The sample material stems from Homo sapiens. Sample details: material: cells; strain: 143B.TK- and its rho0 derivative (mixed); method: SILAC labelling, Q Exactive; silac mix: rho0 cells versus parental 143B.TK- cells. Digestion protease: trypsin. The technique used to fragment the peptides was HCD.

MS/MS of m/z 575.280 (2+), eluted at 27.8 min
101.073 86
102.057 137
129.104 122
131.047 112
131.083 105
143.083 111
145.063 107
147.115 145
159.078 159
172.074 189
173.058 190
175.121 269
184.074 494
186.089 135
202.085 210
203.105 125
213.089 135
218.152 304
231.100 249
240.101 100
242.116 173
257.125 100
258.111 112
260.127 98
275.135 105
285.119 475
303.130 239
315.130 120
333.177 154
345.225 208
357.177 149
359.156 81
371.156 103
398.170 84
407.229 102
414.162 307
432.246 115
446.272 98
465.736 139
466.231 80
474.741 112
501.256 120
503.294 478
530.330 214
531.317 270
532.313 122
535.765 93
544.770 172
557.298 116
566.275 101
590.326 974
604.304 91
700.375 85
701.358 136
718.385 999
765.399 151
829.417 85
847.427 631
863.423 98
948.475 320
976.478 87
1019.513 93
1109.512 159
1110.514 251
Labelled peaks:
175.121,y1 +R
345.225,y3 +GI
446.272,y4 +T
503.294,y5 +G
590.326,y6 +S
718.385,y7 +Q
847.427,y8 +E
948.475,y9 +T
474.741,y9++
1019.513,y10 +A
131.047,b1 +(+43.01)-S
202.085,b2 +A
303.130,b3 +T
700.375,y7-H2O
701.358,y7-NH3
829.417,y8-H2O
465.736,y9-H2O++
466.231,y9-NH3++
501.256,y10-H2O++
184.074,b2-H2O
285.119,b3-H2O
414.162,b4-H2O
275.135,a3
566.275,prec-H2O++
145.063,int(SG)
203.105,int(TE-CO)
213.089,int(TE-H2O)
231.100,int(TE)
258.111,int(EQ)
359.156,int(TEQ)
Proposed peptide: (+43.01)-SATEQSGTGIR, probability 0.99
Elemental formula: C44H76N16O20 | Theoretical neutral mass: 1148.5422 Da | From protein: Apoptosis-inducing factor 1, mitochondrial (AIFM1, O95831) | Protein positions: 519-529 | Organism: Homo sapiens | Precursor neutral mass: 1148.545 Da | Order taken from the database: G9-I10